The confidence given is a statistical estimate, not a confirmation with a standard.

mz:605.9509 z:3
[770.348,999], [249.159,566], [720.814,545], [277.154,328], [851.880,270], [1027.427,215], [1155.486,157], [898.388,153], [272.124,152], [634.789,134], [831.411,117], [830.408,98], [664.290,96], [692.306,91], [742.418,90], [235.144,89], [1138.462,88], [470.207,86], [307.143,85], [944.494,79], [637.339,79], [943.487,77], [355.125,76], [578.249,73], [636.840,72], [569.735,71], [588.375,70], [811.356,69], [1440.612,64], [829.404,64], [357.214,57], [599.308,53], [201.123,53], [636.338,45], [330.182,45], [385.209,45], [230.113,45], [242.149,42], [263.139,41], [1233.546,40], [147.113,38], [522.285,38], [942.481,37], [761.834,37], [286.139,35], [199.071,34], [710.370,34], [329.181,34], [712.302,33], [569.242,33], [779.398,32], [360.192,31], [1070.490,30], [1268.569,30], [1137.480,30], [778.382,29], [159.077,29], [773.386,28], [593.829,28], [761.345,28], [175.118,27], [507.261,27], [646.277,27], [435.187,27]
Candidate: IYVGDIQESFH[Carbamidomethyl]YC[Carbamidomethyl]K - high
Molecular formula: C82H118N20O25S
Monoisotopic mass: 1814.8298 Da
Explained intensity: 75%
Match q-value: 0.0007
Precursor neutral mass: 1814.831 Da
Residues the ladder does not order: none
Interpreted peaks:
[770.348,999] <y(12)++>, [249.159,566] <a(2)>, [720.814,545] <y(11)++>, [277.154,328] <b(2)>, [851.880,270] <y(13)++>, [1027.427,215] <y(7)>, [1155.486,157] <y(8)>, [898.388,153] <y(6)>, [272.124,152] <internal VGD>, [634.789,134] <y(9)++>, [831.411,117] <unknown>, [830.408,98] <unknown>, [664.290,96] <y(4)>, [692.306,91] <y(10)++>, [742.418,90] <unknown>, [235.144,89] <internal YV-CO>, [1138.462,88] <y(8)-NH3>, [470.207,86] <y(3)>, [307.143,85] <y(2)>, [944.494,79] <unknown>, [637.339,79] <unknown>, [943.487,77] <unknown>, [355.125,76] <unknown>, [578.249,73] <y(8)++>, [636.840,72] <unknown>, [569.735,71] <y(8)-NH3++>, [588.375,70] <unknown>, [811.356,69] <y(5)>, [1440.612,64] <y(11)>, [829.404,64] <unknown>, [357.214,57] <unknown>, [599.308,53] <unknown>, [201.123,53] <unknown>, [636.338,45] <unknown>, [330.182,45] <unknown>, [385.209,45] <internal VGDI>, [230.113,45] <unknown>, [242.149,42] <internal IQ>, [263.139,41] <internal YV>, [1233.546,40] <unknown>, [147.113,38] <y(1)>, [522.285,38] <unknown>, [942.481,37] <unknown>, [761.834,37] <y(12)-NH3++>, [286.139,35] <internal GDI>, [199.071,34] <unknown>, [710.370,34] <unknown>, [329.181,34] <unknown>, [712.302,33] <y(11)-NH3++>, [569.242,33] <y(8)-H2O++>, [779.398,32] <unknown>, [360.192,31] <unknown>, [1070.490,30] <unknown>, [1268.569,30] <y(9)>, [1137.480,30] <y(8)-H2O>, [778.382,29] <unknown>, [159.077,29] <unknown>, [773.386,28] <unknown>, [593.829,28] <unknown>, [761.345,28] <y(12)-H2O++>, [175.118,27] <unknown>, [507.261,27] <unknown>, [646.277,27] <y(4)-H2O>, [435.187,27] <internal YVGD>

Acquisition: Organism of origin: Arabidopsis thaliana. Purified TPLATE complex crosslinked with DSSO in solution, reduced, alkylated, Trypsin/LysC digested; nanoLC on 50 cm μPAC C18 column, Orbitrap Fusion Lumos data-dependent acquisition with stepped HCD. Enzyme: trypsin.